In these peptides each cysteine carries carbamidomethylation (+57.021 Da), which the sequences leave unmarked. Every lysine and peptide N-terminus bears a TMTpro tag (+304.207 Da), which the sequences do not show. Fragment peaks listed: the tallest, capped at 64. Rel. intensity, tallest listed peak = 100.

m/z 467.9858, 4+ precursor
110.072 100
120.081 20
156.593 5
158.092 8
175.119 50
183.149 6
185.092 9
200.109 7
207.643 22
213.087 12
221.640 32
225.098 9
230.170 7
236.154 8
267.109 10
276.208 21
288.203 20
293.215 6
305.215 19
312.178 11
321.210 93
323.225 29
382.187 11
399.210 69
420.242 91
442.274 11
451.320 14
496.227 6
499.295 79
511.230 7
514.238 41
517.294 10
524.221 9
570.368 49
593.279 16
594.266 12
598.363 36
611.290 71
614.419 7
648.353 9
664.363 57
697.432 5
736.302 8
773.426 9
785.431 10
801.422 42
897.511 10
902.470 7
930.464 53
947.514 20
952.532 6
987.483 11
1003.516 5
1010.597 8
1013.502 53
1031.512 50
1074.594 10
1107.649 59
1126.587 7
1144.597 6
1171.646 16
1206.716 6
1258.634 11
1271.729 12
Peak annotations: immonium H 110.072, immonium F 120.081, y2++ 156.593, y1-NH3 158.092, y1 175.119, int PD-CO 185.092, y3++ 200.109, int PD 213.087, int SH 225.098, int HE 267.109, tag ion 305.215, y2 312.178, y3-NH3 382.187, y3 399.210, b1 420.242, y4-H2O 496.227, int PFHE 511.230, y4 514.238, b2 517.294, y5-H2O 593.279, y5-NH3 594.266, y5 611.290, b3 664.363, a4 773.426, b4 801.422, a5 902.470, b5 930.464, a6 1003.516, b6-H2O 1013.502, b6 1031.512, b7-H2O 1126.587, b7 1144.597, b8 1258.634
Interpretation: DPFHETLNPDSHR, 99%
Modified residues: only the fixed ones
Calculated monoisotopic mass: 1867.9138 Da
Cleavages seen: 12 of 12
Species: Python bivittatus
Neutral mass: 1867.914 Da
Residues whose order the peaks leave open: none

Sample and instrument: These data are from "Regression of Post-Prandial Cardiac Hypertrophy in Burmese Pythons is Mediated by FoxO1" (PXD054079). Sampled organism(s): Python bivittatus. The protease used was trypsin. Instrument used: Q Exactive HF-X. Fragment peaks have been charge-reduced to 1+ wherever their charge could be determined.